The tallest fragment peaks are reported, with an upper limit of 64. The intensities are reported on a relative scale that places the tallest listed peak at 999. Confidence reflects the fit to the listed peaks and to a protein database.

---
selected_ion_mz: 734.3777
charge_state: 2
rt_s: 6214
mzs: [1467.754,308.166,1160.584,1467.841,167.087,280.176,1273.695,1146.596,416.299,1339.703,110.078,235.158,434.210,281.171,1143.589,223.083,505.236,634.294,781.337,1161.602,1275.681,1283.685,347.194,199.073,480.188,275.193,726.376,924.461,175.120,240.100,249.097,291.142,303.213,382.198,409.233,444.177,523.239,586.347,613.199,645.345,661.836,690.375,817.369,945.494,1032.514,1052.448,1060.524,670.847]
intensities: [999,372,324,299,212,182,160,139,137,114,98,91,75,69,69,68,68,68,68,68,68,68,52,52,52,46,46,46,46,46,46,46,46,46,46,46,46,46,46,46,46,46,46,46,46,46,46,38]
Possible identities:
1. H(cam)LTNEEAAEIRK [moderate, 65%]
2. (cam)-HLTNEEAAEIRK [very weak, 15%]
Too few site-determining ions to place the modification firmly.
Identified fragments (best match): a2+ 280.176; y2+ 303.213; b2+ 308.166; y3+ 416.299; b5-H2O+ 634.294; b6+ 781.337; y8+ 945.494; b9+ 1052.448; y10+ 1160.584; y11+ 1273.695; p+ 1467.754

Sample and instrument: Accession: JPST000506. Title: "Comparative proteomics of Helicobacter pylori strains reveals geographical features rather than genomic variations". The sample: organism: Helicobacter pylori. The proteins had been digested by trypsin.